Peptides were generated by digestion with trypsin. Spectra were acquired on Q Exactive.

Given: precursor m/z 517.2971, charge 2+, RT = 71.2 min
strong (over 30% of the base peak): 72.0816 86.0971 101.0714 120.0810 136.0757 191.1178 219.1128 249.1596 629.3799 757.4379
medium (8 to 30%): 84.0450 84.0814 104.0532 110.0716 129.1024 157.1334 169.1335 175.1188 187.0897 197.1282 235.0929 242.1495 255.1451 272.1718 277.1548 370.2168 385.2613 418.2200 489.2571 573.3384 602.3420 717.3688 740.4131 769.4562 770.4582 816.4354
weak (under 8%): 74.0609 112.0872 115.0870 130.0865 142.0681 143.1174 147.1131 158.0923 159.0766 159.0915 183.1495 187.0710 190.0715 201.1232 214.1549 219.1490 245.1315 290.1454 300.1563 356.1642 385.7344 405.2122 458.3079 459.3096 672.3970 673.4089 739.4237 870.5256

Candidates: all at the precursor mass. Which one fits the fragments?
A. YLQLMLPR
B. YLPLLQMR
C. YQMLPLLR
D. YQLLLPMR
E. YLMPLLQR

Chosen: A (YLQLMLPR).

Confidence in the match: very high
Fragment assignments: 86.0971 = immonium L/I, 136.0757 = immonium Y, 249.1596 = a2+, 757.4379 = y6+, 101.0714 = immonium Q, 629.3799 = y5+, 175.1188 = y1+, 272.1718 = y2+, 104.0532 = immonium M, 255.1451 = y2-NH3+, 84.0450 = immonium Q-NH3, 277.1548 = b2+, 740.4131 = y6-NH3+, 242.1495 = internal-LQ, 405.2122 = b3+, 870.5256 = y7+, 112.0872 = immonium R-NH3, 214.1549 = internal-LQ-CO, 158.0923 = y1-NH3+, 245.1315 = internal-LM
Looks chimeric with: AFVDLAGWR (2+), giving 219.1128 = b2+, 418.2200 = y3+, 489.2571 = y4+, 602.3420 = y5+, 717.3688 = y6+, 816.4354 = y7+